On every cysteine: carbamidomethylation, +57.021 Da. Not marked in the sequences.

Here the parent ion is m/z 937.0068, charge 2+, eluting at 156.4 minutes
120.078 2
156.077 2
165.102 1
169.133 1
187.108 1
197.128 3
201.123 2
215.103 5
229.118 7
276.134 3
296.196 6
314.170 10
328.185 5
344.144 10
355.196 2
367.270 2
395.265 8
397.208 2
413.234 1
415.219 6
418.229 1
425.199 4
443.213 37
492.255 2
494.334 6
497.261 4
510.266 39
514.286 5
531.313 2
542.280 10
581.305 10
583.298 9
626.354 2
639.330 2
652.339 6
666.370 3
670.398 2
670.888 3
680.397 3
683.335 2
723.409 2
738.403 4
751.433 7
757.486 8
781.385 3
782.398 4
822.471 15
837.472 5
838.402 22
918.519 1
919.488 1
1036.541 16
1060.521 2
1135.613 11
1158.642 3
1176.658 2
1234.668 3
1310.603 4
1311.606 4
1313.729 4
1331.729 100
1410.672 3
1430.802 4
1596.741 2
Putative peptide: VDVEVPVVVVGEAAPGTVH (near certain, 99%)
Modifications: none
Elemental formula: C84H137N21O27
Calculated monoisotopic mass: 1871.9993 Da
Backbone bonds with an ion: 13 of 18
Source protein: Large ribosomal subunit protein bL25 (rplY, A0A0V8RS56)
Protein's organism: Schaalia odontolytica
Precursor neutral mass: 1871.999 Da
Peptide ends: one end was not made by the enzyme
Residues the ladder does not order: V1-D2, P15-V18
Peaks accounted for: 156.077: y1, 169.133: int VP-28, 187.108: a2, 197.128: int VP, 201.123: int TV, 215.103: b2, 229.118: int VE, 296.196: int VPV, 314.170: b3, 328.185: int VEV, 344.144: int DVE, 355.196: int PGTV, 395.265: int VPVV, 415.219: a4, 425.199: b4-18, 443.213: b4, 492.255: y5-18, 494.334: int PVVVV, 510.266: y5, 514.286: a5, 542.280: b5, 581.305: y6, 639.330: b6, 652.339: y7, 666.370: y14^2, 738.403: b7, 781.385: y8, 837.472: b8, 838.402: y9, 918.519: b9-18, 1036.541: y11, 1135.613: y12, 1234.668: y13, 1313.729: y14-18, 1331.729: y14, 1430.802: y15

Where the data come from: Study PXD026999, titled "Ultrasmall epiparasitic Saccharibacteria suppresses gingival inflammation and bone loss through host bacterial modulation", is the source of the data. The sample was obtained from Schaalia odontolytica. Enzyme used for proteolysis: trypsin. Acquired on Orbitrap Fusion.